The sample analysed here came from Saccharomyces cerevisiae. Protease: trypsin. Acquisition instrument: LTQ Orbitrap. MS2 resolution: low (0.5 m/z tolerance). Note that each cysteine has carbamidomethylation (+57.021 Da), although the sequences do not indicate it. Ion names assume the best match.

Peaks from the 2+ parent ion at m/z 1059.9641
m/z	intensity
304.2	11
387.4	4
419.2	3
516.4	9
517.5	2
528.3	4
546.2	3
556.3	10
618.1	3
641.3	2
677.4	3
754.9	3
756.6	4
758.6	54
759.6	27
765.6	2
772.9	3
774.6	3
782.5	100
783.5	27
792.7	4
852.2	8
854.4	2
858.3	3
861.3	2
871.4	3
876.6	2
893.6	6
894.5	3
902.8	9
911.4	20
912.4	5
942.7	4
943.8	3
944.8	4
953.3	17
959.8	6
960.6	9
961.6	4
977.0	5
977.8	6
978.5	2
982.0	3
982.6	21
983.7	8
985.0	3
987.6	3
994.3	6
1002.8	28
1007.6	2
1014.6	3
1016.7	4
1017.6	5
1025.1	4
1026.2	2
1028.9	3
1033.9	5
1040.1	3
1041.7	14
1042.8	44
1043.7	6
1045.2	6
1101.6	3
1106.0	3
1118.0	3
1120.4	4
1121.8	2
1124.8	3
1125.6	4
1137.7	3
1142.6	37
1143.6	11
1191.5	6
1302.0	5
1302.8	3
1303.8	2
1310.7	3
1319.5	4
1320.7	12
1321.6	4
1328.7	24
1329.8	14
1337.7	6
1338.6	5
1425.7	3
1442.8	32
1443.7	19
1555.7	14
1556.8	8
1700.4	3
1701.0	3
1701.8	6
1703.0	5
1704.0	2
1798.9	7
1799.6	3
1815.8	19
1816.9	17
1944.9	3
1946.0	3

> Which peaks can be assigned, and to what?
y2+ +ER: 304.2
y3+ +D: 419.2
y4+ +H: 556.3
y6+ +PE: 782.5
y7+ +E: 911.4
y8+ +A: 982.6
y9+ +C: 1142.6
y10+ +W: 1328.7
y11+ +N: 1442.8
y12+ +L: 1555.7
y13++ +F: 852.2
y14++ +T: 902.8
y15++ +T: 953.3
y16++ +V: 1002.8
b6+: 677.4
b9+ +NWC: 1137.7
b11+ +AE: 1337.7
b14+ +PEH: 1701.0
b15+ +D: 1815.8
b16+ +E: 1944.9
y9-NH3+: 1125.6
y10-H2O+: 1310.7
y11-NH3+: 1425.7
b7-NH3+: 774.6
b8-NH3+: 960.6
b11-NH3+: 1320.7
y6+ 13C: 783.5
y7+ 13C: 912.4
b8-NH3+ 13C: 961.6
y8+ 13C: 983.7
y9+ 13C: 1143.6
b11-NH3+ 13C: 1321.6
y10+ 13C: 1329.8
b11+ 13C: 1338.6
y11+ 13C: 1443.7
y12+ 13C: 1556.8
b15+ 13C: 1816.9
b16+ 13C: 1946.0

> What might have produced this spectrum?
DVTTFLNWCAEPEHDER
How sure: very high

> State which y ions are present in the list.
y2, y3, y4, y6, y7, y8, y9, y10, y11, y12, y13, y14, y15 and y16.

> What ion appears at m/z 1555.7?
m/z 1555.7 is labelled y12+, which refers to the last 12 residues (LNWCAEPEHDER), charge 1+.

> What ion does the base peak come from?
The peak at m/z 782.5 belongs to y6+, i.e. the last 6 residues (PEHDER), charge 1+.